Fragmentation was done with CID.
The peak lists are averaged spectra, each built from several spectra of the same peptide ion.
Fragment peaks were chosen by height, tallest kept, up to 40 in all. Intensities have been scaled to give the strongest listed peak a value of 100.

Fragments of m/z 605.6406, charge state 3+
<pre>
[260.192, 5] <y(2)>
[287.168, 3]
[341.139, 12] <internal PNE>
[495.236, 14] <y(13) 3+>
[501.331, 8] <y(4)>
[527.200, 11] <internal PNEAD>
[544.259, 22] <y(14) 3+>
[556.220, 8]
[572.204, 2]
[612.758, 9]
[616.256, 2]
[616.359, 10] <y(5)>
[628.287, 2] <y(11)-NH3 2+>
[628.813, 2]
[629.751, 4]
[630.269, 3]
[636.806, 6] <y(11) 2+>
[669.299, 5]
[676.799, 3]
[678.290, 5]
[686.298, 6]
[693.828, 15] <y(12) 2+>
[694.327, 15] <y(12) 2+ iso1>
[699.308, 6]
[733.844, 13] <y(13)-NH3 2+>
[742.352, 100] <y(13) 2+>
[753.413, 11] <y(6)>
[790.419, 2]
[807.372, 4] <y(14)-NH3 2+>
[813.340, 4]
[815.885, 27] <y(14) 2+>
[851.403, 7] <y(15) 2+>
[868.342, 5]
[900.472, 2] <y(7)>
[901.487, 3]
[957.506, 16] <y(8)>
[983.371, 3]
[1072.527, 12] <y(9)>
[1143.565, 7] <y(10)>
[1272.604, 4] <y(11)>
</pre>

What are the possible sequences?
IAFPNEADGFHDQLLK
Conf.: secure
Other possibilities: none found